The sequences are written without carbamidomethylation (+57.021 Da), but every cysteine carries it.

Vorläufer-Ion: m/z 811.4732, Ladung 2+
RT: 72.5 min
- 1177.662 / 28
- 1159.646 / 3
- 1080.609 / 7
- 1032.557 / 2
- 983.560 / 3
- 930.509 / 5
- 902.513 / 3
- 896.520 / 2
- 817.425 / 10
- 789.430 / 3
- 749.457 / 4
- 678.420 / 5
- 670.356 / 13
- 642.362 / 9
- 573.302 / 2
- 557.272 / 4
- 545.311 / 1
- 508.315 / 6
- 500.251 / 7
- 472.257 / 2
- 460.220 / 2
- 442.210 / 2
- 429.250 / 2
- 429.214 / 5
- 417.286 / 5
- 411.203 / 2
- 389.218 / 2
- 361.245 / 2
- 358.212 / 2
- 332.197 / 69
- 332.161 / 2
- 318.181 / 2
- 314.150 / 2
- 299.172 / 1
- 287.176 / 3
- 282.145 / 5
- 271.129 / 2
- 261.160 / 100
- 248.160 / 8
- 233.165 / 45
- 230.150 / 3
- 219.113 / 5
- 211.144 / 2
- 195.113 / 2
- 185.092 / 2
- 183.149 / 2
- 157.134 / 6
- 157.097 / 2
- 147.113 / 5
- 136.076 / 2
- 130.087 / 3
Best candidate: IFAIPPSFAGIFLTK, 99%
Mods: none
Calculated mass: 1620.9280 Da
Protein match: Ig mu chain C region (IGHM, A0A3Q2H908)
Protein positions: 351-365
Taxon: Equus caballus
Order not fixed by the main ion series: I1-F2, G10-I11
Peak annotations: 261.160 b2, 332.197 b3, 233.165 a2, 1177.662 y11, 248.160 y2, 500.251 internal PPSFA, 1080.609 y10, 508.315 y4, 429.214 internal PPSF, 678.420 y6, 147.113 y1, 219.113 internal FA, 282.145 internal PPS, 557.272 internal PPSFAG, 749.457 y7, 983.560 y9, 130.087 y1-NH3, 230.150 y2-H2O, 1159.646 y11-H2O, 211.144 internal IP, 573.302 internal PSFAGI, 185.092 internal PS, 896.520 y8, 361.245 y3, 183.149 internal IP-CO, 195.113 internal PP, 332.161 internal PSF, 429.250 internal FAIP, 318.181 internal GIF, 157.097 internal PS-CO, 460.220 internal PSFAG, 389.218 internal FAGI, 314.150 internal PSF-H2O

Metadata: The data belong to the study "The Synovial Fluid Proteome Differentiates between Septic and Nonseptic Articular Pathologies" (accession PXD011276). The material is from Equus caballus. The sample: material: synovial fluid; health: osteochondrosis; extract: ProteoMiner low-abundance protein enrichment, on-bead tryptic digest. The sample was digested using trypsin. The instrument used was Q Exactive.